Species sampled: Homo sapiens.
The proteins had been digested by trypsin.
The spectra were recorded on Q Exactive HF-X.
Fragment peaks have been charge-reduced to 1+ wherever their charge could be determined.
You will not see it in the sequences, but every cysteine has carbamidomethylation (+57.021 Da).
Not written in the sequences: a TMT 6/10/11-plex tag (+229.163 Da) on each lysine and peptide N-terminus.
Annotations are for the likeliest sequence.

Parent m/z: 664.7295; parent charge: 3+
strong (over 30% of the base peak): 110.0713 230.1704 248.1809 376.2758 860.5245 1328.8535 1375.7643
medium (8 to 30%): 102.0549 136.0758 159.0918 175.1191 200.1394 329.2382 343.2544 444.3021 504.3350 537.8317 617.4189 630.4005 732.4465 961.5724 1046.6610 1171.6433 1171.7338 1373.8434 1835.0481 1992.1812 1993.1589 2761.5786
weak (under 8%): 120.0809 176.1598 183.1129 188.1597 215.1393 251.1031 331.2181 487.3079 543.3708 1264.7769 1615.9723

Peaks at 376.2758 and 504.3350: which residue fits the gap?
Peak-to-peak difference 128.0592; matches glutamine (Q), residue mass 128.0586.

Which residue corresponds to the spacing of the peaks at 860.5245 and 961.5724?
Peak-to-peak difference 101.0479; matches threonine (T), residue mass 101.0477.

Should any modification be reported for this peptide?
No.

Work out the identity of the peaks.
376.28  y1 +K
504.34  y2 +Q
617.42  y3 +I
732.45  y4 +D
860.52  b4
961.57  b5 +T
537.83  b6++ +L
1375.76  b8 +WD
487.31  y2-NH3
1992.18  precursor
159.09  imm(W)
230.17  cleaved tag

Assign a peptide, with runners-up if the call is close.
KSADTLWDIQK 0.99

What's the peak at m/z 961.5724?
It is b5 at m/z 961.5724: the first 5 residues (KSADT), charge 1+.

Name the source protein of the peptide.
L-lactate dehydrogenase B chain (LDHB, P07195), residues 319 to 329.